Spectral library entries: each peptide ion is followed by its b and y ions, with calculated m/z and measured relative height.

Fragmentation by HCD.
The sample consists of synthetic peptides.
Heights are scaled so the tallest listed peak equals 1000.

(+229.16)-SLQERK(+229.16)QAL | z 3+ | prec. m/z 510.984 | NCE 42
132.102(280) = y1
203.139(110) = y2
317.202(610) = b1
422.248(260) = b5^2+
422.782(240) = y5^2+
430.286(1000) = b2
487.303(80) = y6^2+
551.333(170) = y7^2+
558.345(590) = b3
600.877(90) = b6^2+
607.875(250) = y8^2+
843.489(190) = b5

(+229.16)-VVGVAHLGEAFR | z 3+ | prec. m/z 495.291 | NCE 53
175.119(260) = y1
322.187(40) = y2
329.239(600) = b1
393.224(90) = y3
428.307(350) = b2
485.328(1000) = b3
522.267(20) = y4
579.289(120) = y5
584.397(330) = b4
655.434(130) = b5
692.373(80) = y6

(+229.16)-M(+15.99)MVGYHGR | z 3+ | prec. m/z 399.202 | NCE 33
175.119(350) = y1
185.103(730) = y3^2+
232.140(500) = y2
266.635(150) = y4^2+
295.146(150) = y5^2+
369.199(810) = y3
377.206(850) = b1
508.246(430) = b2
532.263(250) = y4
589.284(1000) = y5
607.315(60) = b3
664.336(150) = b4
688.353(110) = y6
819.393(60) = y7
827.399(30) = b5

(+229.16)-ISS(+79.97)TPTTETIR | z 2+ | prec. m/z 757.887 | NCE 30
175.119(1000) = y1
288.203(270) = y2
343.254(890) = b1
389.251(350) = y3
430.286(360) = b2
518.293(80) = y4
619.341(50) = y5
698.332(70) = b4
817.441(650) = y7
918.489(410) = y8
1126.523(60) = b8
1227.571(50) = b9

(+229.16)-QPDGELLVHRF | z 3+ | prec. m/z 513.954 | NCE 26
120.081(20) = F immonium
230.127(90) = y3^2+
279.661(220) = y4^2+
322.187(120) = y2
336.203(270) = y5^2+
358.229(210) = b1
392.745(300) = y6^2+
457.266(20) = y7^2+
459.246(740) = y3
485.777(150) = y8^2+
558.315(1000) = y4
570.308(210) = b3
591.817(30) = y10^2+
609.838(50) = b9^2+
627.330(180) = b4
671.399(620) = y5
756.373(900) = b5
784.483(150) = y6
869.457(580) = b6
913.525(10) = y7
970.547(10) = y8
982.541(140) = b7
1081.609(30) = b8

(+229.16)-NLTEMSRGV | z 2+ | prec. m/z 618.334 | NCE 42
118.086(90) = y1
175.108(180) = y2
331.209(110) = y3
344.213(890) = b1
418.241(120) = y4
457.297(430) = b2
531.284(180) = b7^2+
549.281(380) = y5
558.345(420) = b3
559.795(50) = b8^2+
678.324(120) = y6
687.387(1000) = b4
779.372(200) = y7
818.428(270) = b5
892.456(160) = y8
905.460(140) = b6

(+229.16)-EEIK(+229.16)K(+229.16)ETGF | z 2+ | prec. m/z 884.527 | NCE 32
359.213(200) = b1
488.255(240) = b2
584.361(60) = y6^2+
601.339(90) = b3
640.903(250) = y7^2+
658.431(270) = b5^2+
705.424(350) = y8^2+
722.953(1000) = b6^2+
773.476(570) = b7^2+
801.987(450) = b8^2+
810.456(280) = y5
958.597(240) = b4
1167.714(260) = y6
1280.798(220) = y7
1409.840(250) = y8

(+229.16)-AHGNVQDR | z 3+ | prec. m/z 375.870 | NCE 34
175.119(390) = y1
219.637(1000) = b2^2+
248.147(310) = b3^2+
259.140(40) = y4^2+
290.146(160) = y2
301.207(430) = b1
305.169(470) = b4^2+
354.703(80) = b5^2+
413.202(40) = y7^2+
418.204(430) = y3
438.266(160) = b2
495.288(130) = b3
517.273(250) = y4
609.331(140) = b4
631.316(130) = y5
688.337(210) = y6